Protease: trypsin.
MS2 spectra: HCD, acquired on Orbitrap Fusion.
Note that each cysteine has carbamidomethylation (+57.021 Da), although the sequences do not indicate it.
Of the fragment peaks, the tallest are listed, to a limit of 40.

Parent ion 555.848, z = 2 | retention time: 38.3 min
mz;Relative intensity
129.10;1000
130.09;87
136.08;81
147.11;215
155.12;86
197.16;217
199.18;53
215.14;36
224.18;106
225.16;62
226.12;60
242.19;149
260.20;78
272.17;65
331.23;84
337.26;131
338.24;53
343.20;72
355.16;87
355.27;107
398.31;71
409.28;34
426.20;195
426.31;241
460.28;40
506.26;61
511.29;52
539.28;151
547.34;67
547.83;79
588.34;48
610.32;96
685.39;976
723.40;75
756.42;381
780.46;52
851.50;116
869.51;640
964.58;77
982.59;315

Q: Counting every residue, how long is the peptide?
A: 11 amino acid residues.

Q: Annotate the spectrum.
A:
| m/z | ion |
|---|---|
| 147.11 | y_1 |
| 260.20 | y_2 |
| 331.23 | y_3 |
| 460.28 | y_4 |
| 588.34 | y_6 |
| 685.39 | y_7 |
| 343.20 | y_7^2 |
| 756.42 | y_8 |
| 869.51 | y_9 |
| 982.59 | y_10 |
| 242.19 | b_2 |
| 355.27 | b_3 |
| 426.31 | b_4 |
| 780.46 | b_8 |
| 851.50 | b_9 |
| 964.58 | b_10 |
| 129.10 | y_1-H2O |
| 130.09 | y_1-NH3 |
| 224.18 | b_2-H2O |
| 225.16 | b_2-NH3 |
| 337.26 | b_3-H2O |
| 338.24 | b_3-NH3 |
| 409.28 | b_4-NH3 |
| 398.31 | a_4 |
| 547.34 | p-NH3^2 |
| 226.12 | internal APG |
| 355.16 | internal PGAE |
| 426.20 | internal PGAEA |
| 539.28 | internal PGAEAI |
| 547.83 | p-NH3^2 M+1 |

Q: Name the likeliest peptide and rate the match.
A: KLLAPGAEAIK
Confidence: 99%

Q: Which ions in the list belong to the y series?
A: y1, y2, y3, y4, y6, y7, y8, y9 and y10.